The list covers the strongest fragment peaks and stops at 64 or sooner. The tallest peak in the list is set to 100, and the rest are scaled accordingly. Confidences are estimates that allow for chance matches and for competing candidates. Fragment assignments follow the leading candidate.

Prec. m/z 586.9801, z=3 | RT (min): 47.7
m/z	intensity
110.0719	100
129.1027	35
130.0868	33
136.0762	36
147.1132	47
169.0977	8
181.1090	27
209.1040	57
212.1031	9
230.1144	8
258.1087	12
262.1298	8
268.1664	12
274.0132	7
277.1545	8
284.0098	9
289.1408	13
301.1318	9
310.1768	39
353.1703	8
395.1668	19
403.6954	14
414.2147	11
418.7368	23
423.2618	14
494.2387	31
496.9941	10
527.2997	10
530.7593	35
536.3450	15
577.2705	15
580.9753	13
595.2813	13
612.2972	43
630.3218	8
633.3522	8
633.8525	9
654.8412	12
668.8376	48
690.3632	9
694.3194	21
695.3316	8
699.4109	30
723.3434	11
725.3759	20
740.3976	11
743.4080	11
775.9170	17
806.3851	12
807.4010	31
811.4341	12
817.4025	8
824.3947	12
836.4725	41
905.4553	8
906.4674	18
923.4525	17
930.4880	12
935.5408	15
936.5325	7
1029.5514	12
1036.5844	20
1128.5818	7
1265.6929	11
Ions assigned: 147.1132 y1 +K, 310.1768 y2 +Y, 423.2618 y3 +L, 536.3450 y4 +L, 699.4109 y5 +Y, 836.4725 y6 +H, 418.7368 y6^2, 935.5408 y7 +V, 1036.5844 y8 +T, 1265.6929 y10 +TQ, 633.3522 y10^2, 740.3976 y12^2 +DV, 775.9170 y13^2 +A, 811.4341 y14^2 +A, 209.1040 b2 +HA, 395.1668 b4 +AD, 494.2387 b5 +V, 595.2813 b6 +T, 723.3434 b7 +Q, 824.3947 b8 +T, 923.4525 b9 +V, 530.7593 b10^2 +H, 612.2972 b11^2 +Y, 668.8376 b12^2 +L, 725.3759 b13^2 +L, 129.1027 y1-18, 130.0868 y1-17, 262.1298 b3-18, 577.2705 b6-18, 289.1408 b6-18^2, 353.1703 b7-18^2, 806.3851 b8-18, 403.6954 b8-18^2, 905.4553 b9-18, 181.1090 a2, 580.9753 parent-18^3, 212.1031 internal TQ-18, 230.1144 internal TQ, 258.1087 internal AAD, 277.1545 internal YL, 301.1318 internal HY, 414.2147 internal HYL, 527.2997 internal HYLL, 110.0719 immonium H, 136.0762 immonium Y, 633.8525 y10^2 isotope
Best match: HAADVTQTVHYLLYK
Estimated confidence: very high, 99%
Lower-ranked matches: none
Elemental formula: C81H123N21O23
Theoretical neutral mass: 1757.9101 Da
Error: +4.8 ppm
Organism: Homo sapiens
Measured neutral mass: 1757.918 Da
Order not fixed by the main ion series: none

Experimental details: Organism of origin: Homo sapiens. The data were collected using HCD fragmentation.